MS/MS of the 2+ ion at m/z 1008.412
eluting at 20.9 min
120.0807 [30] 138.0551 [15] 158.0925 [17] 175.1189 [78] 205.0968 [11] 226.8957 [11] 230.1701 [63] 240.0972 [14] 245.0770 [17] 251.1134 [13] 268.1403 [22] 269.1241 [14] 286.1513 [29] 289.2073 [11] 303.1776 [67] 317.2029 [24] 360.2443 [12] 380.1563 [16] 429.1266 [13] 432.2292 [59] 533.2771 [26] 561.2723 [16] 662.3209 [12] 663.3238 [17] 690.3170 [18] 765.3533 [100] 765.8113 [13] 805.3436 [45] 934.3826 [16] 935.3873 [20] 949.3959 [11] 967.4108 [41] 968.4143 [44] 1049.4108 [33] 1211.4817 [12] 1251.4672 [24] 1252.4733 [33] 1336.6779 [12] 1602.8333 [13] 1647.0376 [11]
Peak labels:
m/z 175.1189: y1
m/z 303.1776: y2
m/z 765.3533: y6
m/z 967.4108: y8
m/z 1211.4817: y10
m/z 317.2029: b1
m/z 432.2292: b2
m/z 561.2723: b3
m/z 690.3170: b4
m/z 805.3436: b5
m/z 934.3826: b6
m/z 1049.4108: b7
m/z 1251.4672: b9
m/z 158.0925: y1-17
m/z 286.1513: y2-17
m/z 949.3959: y8-18
m/z 289.2073: a1
m/z 533.2771: a3
m/z 662.3209: a4
m/z 205.0968: internal-FG
m/z 245.0770: internal-DE
m/z 120.0807: immonium F
m/z 230.1701: intact tag
m/z 968.4143: y8 M+1
m/z 1252.4733: b9 M+1
Ranking:
#1 (tmt)-SDEEDEDSDFGEEQR | 98%
PTMs: a TMT 6/10/11-plex tag on the N-terminus
Molecular formula: C77[13C]4H119N20[15N]O39
Calculated mass: 2014.8079 Da
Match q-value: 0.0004
From protein: Glycerol-3-phosphate acyltransferase 1, mitochondrial (Gpam, P97564)
Position in protein: 688-702
Neutral mass: 2014.809 Da

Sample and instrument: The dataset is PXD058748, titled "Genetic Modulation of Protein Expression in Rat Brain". The sample was sourced from Rattus norvegicus. Experimental condition: material: whole brain. Proteolytic enzyme: trypsin. The instrument in this experiment was Orbitrap Fusion; ions were fragmented by HCD.